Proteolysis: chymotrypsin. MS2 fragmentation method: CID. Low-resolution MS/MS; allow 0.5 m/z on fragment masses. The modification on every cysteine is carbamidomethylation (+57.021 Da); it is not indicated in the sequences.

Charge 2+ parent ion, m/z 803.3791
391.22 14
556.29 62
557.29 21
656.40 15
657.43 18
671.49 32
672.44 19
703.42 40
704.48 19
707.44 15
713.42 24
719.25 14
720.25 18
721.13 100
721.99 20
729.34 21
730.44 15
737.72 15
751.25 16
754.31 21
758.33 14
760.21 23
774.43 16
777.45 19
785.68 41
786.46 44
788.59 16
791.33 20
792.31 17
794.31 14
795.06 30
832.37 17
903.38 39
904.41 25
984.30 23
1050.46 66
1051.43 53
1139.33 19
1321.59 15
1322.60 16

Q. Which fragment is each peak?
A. y5+ at 556.29; y6+ +F at 703.42; y7+ +A at 774.43; y12+ at 1321.59; b6+ at 719.25; b7+ +L at 832.37; b8+ +A at 903.38; b9+ +F at 1050.46; b12++ +PGH at 671.49; b13++ or y13-H2O++ at 721.13; p-H2O++ at 794.31; y5+ iso1 at 557.29; y6+ iso1 at 704.48; b8+ iso1 at 904.41; b9+ iso1 at 1051.43

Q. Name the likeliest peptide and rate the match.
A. FHDDGFLAFPGHVF
Confidence in the match: 0.99
Runners-up: -

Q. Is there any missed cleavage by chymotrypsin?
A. 3, after F1, F6 and L7.

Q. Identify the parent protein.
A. Basement membrane-specific heparan sulfate proteoglycan core protein (HSPG2, P98160), residues 4206 to 4219.